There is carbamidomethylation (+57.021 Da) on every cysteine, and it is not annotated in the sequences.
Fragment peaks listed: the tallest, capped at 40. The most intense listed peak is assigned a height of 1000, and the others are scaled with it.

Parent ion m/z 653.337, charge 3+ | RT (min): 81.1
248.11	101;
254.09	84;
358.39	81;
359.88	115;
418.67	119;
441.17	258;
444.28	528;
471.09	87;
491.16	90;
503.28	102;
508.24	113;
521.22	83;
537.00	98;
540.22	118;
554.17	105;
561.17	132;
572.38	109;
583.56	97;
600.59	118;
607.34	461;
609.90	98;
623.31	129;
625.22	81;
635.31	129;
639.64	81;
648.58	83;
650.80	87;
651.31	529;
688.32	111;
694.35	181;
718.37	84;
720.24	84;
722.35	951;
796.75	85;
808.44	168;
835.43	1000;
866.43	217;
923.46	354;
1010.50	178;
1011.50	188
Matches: {"DHTSPLAIISGMQYPLSK": "99%"}
PTMs: none
Elemental formula: C87H140N22O27S
Theoretical neutral mass: 1956.9979 Da
Explained intensity: 65%
Backbone bonds with an ion: 9 of 17
Measured neutral mass: 1956.989 Da
Fragment ions: 441.17 b(4), 444.28 y(4), 607.34 y(5), 623.31 a(6), 651.31 b(6), 694.35 a(7), 718.37 y(6)-NH3, 722.35 b(7), 835.43 b(8), 866.43 y(7), 923.46 y(8), 1010.50 y(9), 1011.50 y(9) isotope

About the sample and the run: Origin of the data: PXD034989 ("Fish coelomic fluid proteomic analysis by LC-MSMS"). Protease used: trypsin. Data acquired on timsTOF Pro.